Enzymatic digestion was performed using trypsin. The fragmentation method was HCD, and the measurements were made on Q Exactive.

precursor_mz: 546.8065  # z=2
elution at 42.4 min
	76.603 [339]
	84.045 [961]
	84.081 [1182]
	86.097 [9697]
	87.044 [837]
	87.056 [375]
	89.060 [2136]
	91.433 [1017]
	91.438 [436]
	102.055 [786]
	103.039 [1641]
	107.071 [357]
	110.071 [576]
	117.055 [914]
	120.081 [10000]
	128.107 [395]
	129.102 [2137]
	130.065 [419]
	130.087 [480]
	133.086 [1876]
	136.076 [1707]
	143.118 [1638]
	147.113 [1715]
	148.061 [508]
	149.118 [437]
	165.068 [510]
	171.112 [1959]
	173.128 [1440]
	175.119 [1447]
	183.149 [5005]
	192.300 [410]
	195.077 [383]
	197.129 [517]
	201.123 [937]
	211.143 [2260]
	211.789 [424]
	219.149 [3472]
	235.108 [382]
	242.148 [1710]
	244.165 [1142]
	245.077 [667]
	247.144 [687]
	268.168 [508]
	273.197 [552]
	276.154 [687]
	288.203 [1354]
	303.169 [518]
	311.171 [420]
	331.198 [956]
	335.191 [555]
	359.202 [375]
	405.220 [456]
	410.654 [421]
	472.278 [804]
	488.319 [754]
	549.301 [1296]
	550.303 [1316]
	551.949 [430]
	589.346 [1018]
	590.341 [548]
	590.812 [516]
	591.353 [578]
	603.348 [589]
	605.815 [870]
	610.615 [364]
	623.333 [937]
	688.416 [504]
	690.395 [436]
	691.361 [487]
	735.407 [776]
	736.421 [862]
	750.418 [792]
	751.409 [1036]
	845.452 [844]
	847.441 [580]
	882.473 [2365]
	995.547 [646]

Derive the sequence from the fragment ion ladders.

The uncharged mass of the precursor at m/z 546.8065 (2+) is 1091.598 Da.

Take water plus a proton (19.018) as the start and read the y series from the C-terminus:
y1 147.113: +128.095 = K
y2 244.165: +97.052 = P
y3 331.198: +87.033 = S
y5 591.353: +260.155 = a gap, perhaps F + L/I
y7 735.407: +144.054 = a gap, perhaps G + S
y8 882.473: +147.066 = F
y9 995.547: +113.074 = L/I
How far from the last y ion to MH+? 97.06 = P

That gives PLF(144.054 Da)(260.155 Da)SPK; these steps do not settle the rest. L stands for leucine or isoleucine, which have the same mass.

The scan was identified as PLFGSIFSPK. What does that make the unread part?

144.054 Da is GS, whose residues add up to 144.053.
260.155 Da is IF, whose residues add up to 260.152.
Calculated mass 1091.602 Da; observed 1091.598 Da.

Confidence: very strong, 99%
Fragment annotation: 147.113 y1, 244.165 y2, 331.198 y3, 591.353 y5, 735.407 y7, 882.473 y8, 995.547 y9, 211.143 b2, 129.102 y1-H2O, 130.087 y1-NH3, 359.202 y7-H2O^2+, 183.149 a2, 84.081 imm K-NH3, 86.097 imm L/I, 120.081 imm F